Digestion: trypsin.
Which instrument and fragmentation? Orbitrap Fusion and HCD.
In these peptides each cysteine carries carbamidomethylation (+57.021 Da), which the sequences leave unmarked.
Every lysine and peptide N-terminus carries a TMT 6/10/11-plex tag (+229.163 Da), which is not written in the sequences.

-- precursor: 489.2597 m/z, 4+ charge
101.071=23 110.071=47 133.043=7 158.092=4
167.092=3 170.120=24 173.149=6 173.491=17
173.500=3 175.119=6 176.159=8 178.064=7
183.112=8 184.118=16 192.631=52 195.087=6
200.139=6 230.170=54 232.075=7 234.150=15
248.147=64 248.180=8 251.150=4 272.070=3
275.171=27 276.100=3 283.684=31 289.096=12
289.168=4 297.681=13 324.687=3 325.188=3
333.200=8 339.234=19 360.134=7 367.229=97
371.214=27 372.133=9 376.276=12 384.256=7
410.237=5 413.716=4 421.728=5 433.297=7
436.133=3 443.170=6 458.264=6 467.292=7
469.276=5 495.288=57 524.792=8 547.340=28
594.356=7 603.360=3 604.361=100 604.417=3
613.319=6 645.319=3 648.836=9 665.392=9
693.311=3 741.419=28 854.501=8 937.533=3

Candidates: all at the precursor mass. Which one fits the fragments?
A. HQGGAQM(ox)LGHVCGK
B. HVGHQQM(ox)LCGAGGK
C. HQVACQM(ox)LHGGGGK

Best fit: C
b and y ions matched to peaks: 6 for A, 4 for B and 16 for C.

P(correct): 0.99
Peak labels:
Q immonium: 101.071
H immonium: 110.071
C(cam) immonium: 133.043
HG-CO internal: 167.092
b1 2+: 184.118
HG internal: 195.087
tag ion: 230.170
AC internal: 232.075
b2 2+: 248.147
LH internal: 251.150
QM(ox) internal: 276.100
CQ internal: 289.096
b3-NH3 2+: 289.168
b3 2+: 297.681
b4-NH3 2+: 324.687
b4 2+: 333.200
a1: 339.234
ACQ internal: 360.134
b1: 367.229
y6 2+: 371.214
y1: 376.276
y2: 433.297
CQM(ox) internal: 436.133
a2: 467.292
b2: 495.288
y4: 547.340
b3: 594.356
y5: 604.361
y10-CH4SO 2+: 613.319
y10 2+: 645.319
b4: 665.392
y6: 741.419
y7: 854.501